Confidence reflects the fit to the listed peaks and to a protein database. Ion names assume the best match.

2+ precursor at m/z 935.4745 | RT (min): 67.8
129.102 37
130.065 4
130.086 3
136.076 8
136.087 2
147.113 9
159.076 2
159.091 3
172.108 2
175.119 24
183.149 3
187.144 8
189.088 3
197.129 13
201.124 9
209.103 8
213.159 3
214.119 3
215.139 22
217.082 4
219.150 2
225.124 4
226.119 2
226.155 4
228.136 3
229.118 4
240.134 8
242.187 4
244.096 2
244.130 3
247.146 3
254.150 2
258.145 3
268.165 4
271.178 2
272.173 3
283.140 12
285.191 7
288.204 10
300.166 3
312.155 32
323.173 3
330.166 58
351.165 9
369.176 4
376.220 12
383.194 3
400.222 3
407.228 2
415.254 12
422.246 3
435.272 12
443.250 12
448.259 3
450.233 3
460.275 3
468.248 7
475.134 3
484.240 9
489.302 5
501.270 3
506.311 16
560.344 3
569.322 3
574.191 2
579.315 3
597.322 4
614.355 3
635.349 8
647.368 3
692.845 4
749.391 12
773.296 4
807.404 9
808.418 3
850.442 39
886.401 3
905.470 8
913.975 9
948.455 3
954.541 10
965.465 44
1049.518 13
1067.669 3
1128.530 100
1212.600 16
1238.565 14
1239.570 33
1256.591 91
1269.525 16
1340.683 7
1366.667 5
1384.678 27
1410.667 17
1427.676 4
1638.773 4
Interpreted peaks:
* 136.076 = imm(Y)
* 175.119 = y1+
* 187.144 = a2+
* 189.088 = TD-CO internal
* 197.129 = b2-H2O+
* 201.124 = DL-CO internal
* 215.139 = b2+
* 217.082 = TD internal
* 229.118 = DL internal
* 271.178 = y2-NH3+
* 272.173 = K[+43.0058]Q-CO internal
* 285.191 = LK[+43.0058] internal
* 288.204 = y2+
* 300.166 = K[+43.0058]Q internal
* 312.155 = b3-H2O+
* 330.166 = b3+
* 400.222 = DLK[+43.0058] internal
* 415.254 = a4+
* 435.272 = y3+
* 443.250 = b4+
* 501.270 = TDLK[+43.0058] internal
* 506.311 = y4+
* 597.322 = b5-NH3+
* 614.355 = b5+
* 635.349 = y5+
* 749.391 = y6+
* 850.442 = y7+
* 905.470 = b7+
* 948.455 = y8-NH3+
* 965.465 = y8+
* 1128.530 = y9+
* 1238.565 = y10-H2O+
* 1239.570 = y10-NH3+
* 1256.591 = y10+
* 1410.667 = y11-NH3+
* 1427.676 = y11+
* 1638.773 = y13-NH3+
Best candidate: LTDLK[+43.0058]QYDTNEAFLR
Confidence in the match: 0.90
PTMs: carbamylation on K5 | Error: +4.1 ppm | Explained intensity: 65% | Bond coverage: 13 of 14 | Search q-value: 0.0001 | Order not fixed by the main ion series: L1-T2

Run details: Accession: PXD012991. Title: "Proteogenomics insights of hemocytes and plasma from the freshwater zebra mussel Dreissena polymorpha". Sample organism: Dreissena polymorpha. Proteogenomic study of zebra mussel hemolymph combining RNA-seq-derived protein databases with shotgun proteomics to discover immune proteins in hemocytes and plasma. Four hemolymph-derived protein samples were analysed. Cleaved with trypsin. The data come from Q Exactive.